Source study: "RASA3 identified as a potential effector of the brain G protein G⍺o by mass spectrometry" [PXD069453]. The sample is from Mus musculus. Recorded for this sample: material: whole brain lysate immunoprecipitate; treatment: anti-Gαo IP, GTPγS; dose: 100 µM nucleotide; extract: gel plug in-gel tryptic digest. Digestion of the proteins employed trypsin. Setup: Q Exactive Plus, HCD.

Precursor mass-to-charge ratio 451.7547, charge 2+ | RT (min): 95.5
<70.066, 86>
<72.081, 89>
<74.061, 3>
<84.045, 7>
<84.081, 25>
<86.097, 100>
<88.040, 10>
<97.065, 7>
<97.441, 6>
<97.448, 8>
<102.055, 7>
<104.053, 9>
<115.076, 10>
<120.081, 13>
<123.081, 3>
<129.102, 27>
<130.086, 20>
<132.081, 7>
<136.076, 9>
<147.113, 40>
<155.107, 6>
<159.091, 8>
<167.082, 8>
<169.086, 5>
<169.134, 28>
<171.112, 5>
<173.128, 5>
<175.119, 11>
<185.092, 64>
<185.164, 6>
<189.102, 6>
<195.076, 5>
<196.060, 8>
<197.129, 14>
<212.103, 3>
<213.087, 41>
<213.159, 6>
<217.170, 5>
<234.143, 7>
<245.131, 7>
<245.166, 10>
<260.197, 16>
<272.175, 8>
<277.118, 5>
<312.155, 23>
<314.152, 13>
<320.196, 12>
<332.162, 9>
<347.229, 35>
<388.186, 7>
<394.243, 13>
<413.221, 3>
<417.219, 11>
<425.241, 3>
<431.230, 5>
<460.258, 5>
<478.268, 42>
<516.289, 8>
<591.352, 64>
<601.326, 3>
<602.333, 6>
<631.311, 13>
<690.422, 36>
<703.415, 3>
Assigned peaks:
- y_1, 147.113
- y_2, 260.197
- y_3, 347.229
- y_4, 478.268
- y_5, 591.352
- y_6, 690.422
- y_7++, 394.243
- b_2, 213.087
- b_3, 312.155
- b_4, 425.241
- y_1-H2O, 129.102
- y_1-NH3, 130.086
- y_4-H2O, 460.258
- b_2-H2O, 195.076
- a_1, 88.040
- a_2, 185.092
- int. PV-CO, 169.134
- int. VL-CO, 185.164
- int. PV, 197.129
- int. VL, 213.159
- int. LM, 245.131
- int. LMS-H2O, 314.152
- int. LMS, 332.162
- int. VLMS, 431.230
- P immonium, 70.066
- V immonium, 72.081
- K-NH3 immonium, 84.081
- L/I immonium, 86.097
- M immonium, 104.053
ID: DPVLMSLK
Probability correct: 99%
Calculated mass: 901.4943 Da
Precursor error: +0.6 ppm
Share of listed intensity explained: 77%
Bonds covered: 7 of 7
Taxon: Mus musculus
Observed mass: 901.495 Da
Stretches of unproven order: none